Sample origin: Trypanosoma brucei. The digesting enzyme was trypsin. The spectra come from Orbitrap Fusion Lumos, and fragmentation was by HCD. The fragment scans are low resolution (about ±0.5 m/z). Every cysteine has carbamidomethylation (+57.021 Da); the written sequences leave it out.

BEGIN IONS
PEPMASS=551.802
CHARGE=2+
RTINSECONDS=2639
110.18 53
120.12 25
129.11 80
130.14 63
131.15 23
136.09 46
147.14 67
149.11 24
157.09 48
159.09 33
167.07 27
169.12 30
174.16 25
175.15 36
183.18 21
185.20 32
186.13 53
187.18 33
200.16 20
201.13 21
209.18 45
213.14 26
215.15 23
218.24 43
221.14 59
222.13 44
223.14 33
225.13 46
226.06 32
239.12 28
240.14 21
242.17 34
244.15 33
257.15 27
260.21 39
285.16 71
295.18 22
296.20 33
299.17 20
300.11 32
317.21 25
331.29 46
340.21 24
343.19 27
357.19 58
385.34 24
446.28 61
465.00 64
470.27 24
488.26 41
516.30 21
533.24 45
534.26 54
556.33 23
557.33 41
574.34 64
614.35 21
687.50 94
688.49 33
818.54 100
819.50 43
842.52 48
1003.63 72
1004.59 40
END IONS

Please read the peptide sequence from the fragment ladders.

Precursor m/z 551.802, charge 2+, neutral mass 1101.589 Da.

The y series goes from the C-terminus, and its starting value is water plus a proton (19.018):
y1 147.14: +128.12 = K/Q
y2 218.24: +71.10 = A
y3 331.29: +113.05 = L/I
y4 446.28: +114.99 = D
y5 574.34: +128.06 = K/Q
y6 687.50: +113.16 = L/I
y7 818.54: +131.04 = M
y9 1003.63: +185.09 = a gap consistent with A + N, or G + K/Q
Last y ion to whole peptide (MH+): 98.97 = V

Take a proton (1.007) as the start and read the b series from the N-terminus:
b ion 157.09: +156.08 = a gap consistent with R, or G + V
b ion 285.16: +128.07 = K/Q

Between the cleavages of b 157.09 and y 1003.63, by the precursor mass: 57.12 = G

The matched sequence, VGQMLQDLAK, has a theoretical mass of 1101.585 Da. The ladders do not distinguish L from I or K from Q.

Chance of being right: 99%
Annotated peaks:
mz,ion
147.14,y1
218.24,y2
331.29,y3
446.28,y4
574.34,y5
687.50,y6
818.54,y7
1003.63,y9
157.09,b2
285.16,b3
200.16,y2-H2O
201.13,y2-NH3
556.33,y5-H2O
129.11,a2
257.15,a3
688.49,y6 13C
819.50,y7 13C
1004.59,y9 13C